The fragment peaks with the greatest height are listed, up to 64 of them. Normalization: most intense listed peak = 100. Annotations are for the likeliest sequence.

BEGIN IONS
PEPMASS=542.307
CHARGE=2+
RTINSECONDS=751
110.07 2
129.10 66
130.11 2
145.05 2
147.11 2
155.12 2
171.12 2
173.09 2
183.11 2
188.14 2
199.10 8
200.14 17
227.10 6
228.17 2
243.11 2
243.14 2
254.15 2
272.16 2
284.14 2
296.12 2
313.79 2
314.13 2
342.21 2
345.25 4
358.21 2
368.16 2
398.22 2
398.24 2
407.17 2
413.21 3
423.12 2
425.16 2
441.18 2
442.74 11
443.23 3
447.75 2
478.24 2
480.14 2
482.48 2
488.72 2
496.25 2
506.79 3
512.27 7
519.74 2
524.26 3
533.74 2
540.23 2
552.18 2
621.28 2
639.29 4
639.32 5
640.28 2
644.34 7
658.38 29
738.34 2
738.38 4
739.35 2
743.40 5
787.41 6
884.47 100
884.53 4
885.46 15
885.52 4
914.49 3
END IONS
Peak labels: 129.10 y1-H2O; 183.11 b2-NH3; 200.14 b2; 227.10 internal PE; 228.17 y2-H2O; 272.16 y5-H2O^2; 296.12 internal PTD-H2O; 314.13 internal PTD; 345.25 y3; 442.74 y8^2; 506.79 y9^2; 512.27 internal PTDVV; 540.23 internal PEPTD; 658.38 y6; 739.35 b7; 787.41 y7; 884.47 y8
Peptide matches:
- AKPEPTDVVK (fairly high)
Mods: none
Theoretical neutral mass: 1082.5972 Da
Share of listed intensity explained: 68%
Cleavages seen: 5 of 9
Neutral mass: 1082.599 Da
Residues the ladder does not order: P5-D7, V8-K10

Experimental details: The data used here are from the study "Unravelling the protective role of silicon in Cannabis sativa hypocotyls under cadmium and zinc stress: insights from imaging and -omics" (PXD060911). Organism(s): Cannabis sativa. Conditions of this sample: material: hypocotyl; treatment: cadmium + silicon. The proteins had been digested by trypsin. The instrument in this experiment was TripleTOF 6600; ions were fragmented by CID.